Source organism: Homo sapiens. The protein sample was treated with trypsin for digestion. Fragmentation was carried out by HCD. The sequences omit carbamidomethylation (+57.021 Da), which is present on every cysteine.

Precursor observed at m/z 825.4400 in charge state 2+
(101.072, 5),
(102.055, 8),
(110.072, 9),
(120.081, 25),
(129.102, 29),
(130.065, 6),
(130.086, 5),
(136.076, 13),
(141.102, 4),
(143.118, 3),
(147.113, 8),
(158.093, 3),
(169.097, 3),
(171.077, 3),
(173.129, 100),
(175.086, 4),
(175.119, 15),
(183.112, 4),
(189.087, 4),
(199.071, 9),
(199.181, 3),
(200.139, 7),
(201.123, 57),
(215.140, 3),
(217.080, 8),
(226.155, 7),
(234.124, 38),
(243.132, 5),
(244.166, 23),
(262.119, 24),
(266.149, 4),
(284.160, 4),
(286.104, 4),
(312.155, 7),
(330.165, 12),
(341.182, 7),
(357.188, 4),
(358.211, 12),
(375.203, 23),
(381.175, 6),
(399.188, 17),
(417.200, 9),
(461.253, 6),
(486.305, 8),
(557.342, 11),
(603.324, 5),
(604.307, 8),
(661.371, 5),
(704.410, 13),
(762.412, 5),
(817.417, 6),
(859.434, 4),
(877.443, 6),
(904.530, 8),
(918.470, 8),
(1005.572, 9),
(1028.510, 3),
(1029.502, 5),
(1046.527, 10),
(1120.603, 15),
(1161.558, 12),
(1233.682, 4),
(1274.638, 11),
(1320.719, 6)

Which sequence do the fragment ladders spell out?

The 2+ precursor ion, m/z 825.4400, has neutral mass 1648.865 Da.

y ions: C-terminus first, starting mass water plus a proton (19.018):
y1 147.113: +128.095 = K
y2 244.166: +97.053 = P
y3 358.211: +114.045 = N
y4 486.305: +128.094 = K
y5 557.342: +71.037 = A
y6 704.410: +147.068 = F
y8 904.530: +200.120 = a gap consistent with L/I + S, or T + V
y9 1005.572: +101.042 = T
y10 1120.603: +115.031 = D
y11 1233.682: +113.079 = L/I
y12 1320.719: +87.037 = S
What is left from the last y ion to MH+: 329.15 = an unassigned stretch

The b ladder begins at 1.007 (a proton) and is read from the N-terminus:
b2 201.123: +200.116 = a gap consistent with L/I + S, or T + V
b3 330.165: +129.042 = E
b4 417.200: +87.035 = S

Together the steps give [200.116 Da]ESLDT[200.120 Da]FAKNPK, with each open stretch written as its mass. Leu and Ile weigh the same, so both are written L.

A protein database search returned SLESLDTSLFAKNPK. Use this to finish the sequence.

SL weighs 200.116, for the gap of 200.116.
SL weighs 200.116, for the gap of 200.120.
The peptide's calculated mass is 1648.867 Da.

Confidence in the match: secure, 99%
Fragment ions: 102.055 immonium E, 120.081 immonium F, 129.102 y1-H2O, 130.086 y1-NH3, 147.113 y1, 171.077 internal-TS-H2O, 173.129 a2, 183.112 b2-H2O, 189.087 internal-TS, 199.071 internal-ES-H2O, 200.139 internal-AK, 201.123 b2, 217.080 internal-ES, 226.155 y2-H2O, 244.166 y2, 312.155 b3-H2O, 330.165 b3, 341.182 y3-NH3, 358.211 y3, 399.188 b4-H2O, 417.200 b4, 461.253 internal-FAKN, 486.305 y4, 557.342 y5, 704.410 y6, 904.530 y8, 1005.572 y9, 1120.603 y10, 1233.682 y11, 1320.719 y12